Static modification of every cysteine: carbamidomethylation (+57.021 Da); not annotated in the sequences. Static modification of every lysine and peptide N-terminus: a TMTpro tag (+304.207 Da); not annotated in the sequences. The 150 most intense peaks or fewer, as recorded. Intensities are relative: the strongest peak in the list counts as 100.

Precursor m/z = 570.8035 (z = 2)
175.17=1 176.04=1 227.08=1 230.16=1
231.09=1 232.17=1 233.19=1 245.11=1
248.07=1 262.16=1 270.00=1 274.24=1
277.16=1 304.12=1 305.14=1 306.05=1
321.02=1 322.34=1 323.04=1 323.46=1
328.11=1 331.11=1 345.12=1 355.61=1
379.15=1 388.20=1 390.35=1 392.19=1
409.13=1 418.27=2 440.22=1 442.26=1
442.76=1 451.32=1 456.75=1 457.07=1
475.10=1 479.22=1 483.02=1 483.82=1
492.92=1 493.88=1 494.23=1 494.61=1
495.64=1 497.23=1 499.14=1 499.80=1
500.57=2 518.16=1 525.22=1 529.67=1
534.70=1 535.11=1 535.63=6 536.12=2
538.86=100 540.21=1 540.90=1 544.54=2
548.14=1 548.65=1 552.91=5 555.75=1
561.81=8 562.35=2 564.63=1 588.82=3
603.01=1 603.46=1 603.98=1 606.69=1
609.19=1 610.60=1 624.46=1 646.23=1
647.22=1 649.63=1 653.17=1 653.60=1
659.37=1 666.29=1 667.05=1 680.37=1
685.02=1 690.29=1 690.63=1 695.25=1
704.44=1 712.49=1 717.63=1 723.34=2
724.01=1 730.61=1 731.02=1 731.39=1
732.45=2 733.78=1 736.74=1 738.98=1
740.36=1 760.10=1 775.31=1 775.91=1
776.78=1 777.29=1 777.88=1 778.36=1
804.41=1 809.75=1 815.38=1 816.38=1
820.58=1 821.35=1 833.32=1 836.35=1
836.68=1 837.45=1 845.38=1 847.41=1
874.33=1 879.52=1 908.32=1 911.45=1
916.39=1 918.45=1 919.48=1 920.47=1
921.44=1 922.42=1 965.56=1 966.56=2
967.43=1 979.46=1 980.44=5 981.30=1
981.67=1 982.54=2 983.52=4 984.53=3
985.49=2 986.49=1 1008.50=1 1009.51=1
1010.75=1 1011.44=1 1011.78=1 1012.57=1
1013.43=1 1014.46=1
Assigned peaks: 561.81: p-H2O++, 723.34: y7, 732.45: b5, 418.27: b1
Possible identities:
  LGGAEM[+15.9949]SR | 90%
Mods: oxidation on M6; Molecular formula: C40[13C]7H82N12[15N]2O16S; Intensity explained: 8%; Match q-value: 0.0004; Stretches of unproven order: G2-E5, M6-R8

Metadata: Sample species: Streptomyces formicae. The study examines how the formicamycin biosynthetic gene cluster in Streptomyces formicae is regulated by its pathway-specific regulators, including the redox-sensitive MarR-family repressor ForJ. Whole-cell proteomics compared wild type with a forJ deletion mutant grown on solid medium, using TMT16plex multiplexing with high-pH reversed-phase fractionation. Conditions of this sample: material: whole-cell biomass; medium: SFM agar; time: 5 days growth. enzyme=trypsin. These are CID spectra acquired on Orbitrap Eclipse. Expect fragment mass errors of up to 0.5 m/z.